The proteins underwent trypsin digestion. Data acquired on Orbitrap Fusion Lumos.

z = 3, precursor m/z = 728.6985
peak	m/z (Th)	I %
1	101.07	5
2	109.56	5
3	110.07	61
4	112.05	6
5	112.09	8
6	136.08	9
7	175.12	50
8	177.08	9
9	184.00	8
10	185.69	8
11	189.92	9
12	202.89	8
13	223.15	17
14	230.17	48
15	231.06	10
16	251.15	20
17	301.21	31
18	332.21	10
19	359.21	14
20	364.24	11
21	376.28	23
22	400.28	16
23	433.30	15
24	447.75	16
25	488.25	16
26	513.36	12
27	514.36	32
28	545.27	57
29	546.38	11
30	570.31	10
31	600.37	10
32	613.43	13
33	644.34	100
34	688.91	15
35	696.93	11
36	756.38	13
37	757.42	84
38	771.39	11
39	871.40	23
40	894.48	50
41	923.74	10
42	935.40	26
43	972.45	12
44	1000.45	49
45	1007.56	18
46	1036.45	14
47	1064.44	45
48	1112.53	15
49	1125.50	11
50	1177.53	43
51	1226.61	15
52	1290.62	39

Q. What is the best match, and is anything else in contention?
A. (tmt)-EM(ox)QADDELLHLVGPTDR [0.99]

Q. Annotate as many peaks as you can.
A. imm Q = 101.07; imm H = 110.07; imm R-NH3 = 112.09; y1 = 175.12; LH-CO internal = 223.15; intact tag = 230.17; DD internal = 231.06; LH internal = 251.15; b1 = 359.21; LLH internal = 364.24; y8^2 = 447.75; y4 = 488.25; y5 = 545.27; y6 = 644.34; b5-CH4SO = 756.38; y7 = 757.42; b6-CH4SO = 871.40; y8 = 894.48; b6 = 935.40; b7-CH4SO = 1000.45; y9 = 1007.56; a7 = 1036.45; b7 = 1064.44; b8 = 1177.53; b9-CH4SO = 1226.61; b9 = 1290.62

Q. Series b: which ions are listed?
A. b1, b6, b7, b8 and b9.

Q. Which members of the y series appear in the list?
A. y1, y4, y5, y6, y7, y8 and y9.

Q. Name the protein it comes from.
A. Serine/threonine-protein kinase RIO2 (LOC100686262, A0A8C0SRR6), residues 308 to 324.